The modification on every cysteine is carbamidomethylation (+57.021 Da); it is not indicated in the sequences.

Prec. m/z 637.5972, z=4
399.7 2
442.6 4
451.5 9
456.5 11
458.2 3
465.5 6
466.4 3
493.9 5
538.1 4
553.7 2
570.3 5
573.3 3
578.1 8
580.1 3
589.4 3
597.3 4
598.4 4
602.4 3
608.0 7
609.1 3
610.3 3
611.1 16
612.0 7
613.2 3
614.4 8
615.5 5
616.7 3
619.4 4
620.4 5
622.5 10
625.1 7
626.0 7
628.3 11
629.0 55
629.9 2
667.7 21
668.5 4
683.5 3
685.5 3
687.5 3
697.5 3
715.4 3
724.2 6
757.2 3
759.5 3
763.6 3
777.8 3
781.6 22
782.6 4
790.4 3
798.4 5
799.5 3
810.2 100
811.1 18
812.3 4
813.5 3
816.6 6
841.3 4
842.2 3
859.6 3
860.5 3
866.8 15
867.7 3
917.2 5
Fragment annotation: [(810.2, "y15++"), (781.6, "y14++"), (667.7, "y12++"), (611.1, "y11++"), (866.8, "y16++"), (456.5, "b9-H2O++"), (614.4, "b6+"), (816.6, "b8+"), (715.4, "b7+"), (458.2, "b4+"), (759.5, "y7+")]
Best candidate: SKEIGVTTIGDIINPHIPLESDAK, probability 99%
Cleavages seen: 9 of 23
Observed mass: 2546.360 Da
Order not shown by the fragments: S1-I4, G5-V6, D11-I12, N14-I17, P18-K24

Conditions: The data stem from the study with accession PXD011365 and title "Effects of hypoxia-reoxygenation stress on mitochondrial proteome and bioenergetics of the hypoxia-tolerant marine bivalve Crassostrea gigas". The biological material was derived from Magallana gigas. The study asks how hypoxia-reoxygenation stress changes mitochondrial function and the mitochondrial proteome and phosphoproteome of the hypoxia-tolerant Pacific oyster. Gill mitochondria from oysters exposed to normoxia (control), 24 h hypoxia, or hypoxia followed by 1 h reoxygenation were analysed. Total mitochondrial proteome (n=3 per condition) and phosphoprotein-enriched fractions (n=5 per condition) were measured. Recorded for this sample: material: gill mitochondria; extract: phosphoprotein-enriched mitochondrial proteins. The protease here was trypsin. Fragments were measured at unit resolution, so match them within 0.5 m/z.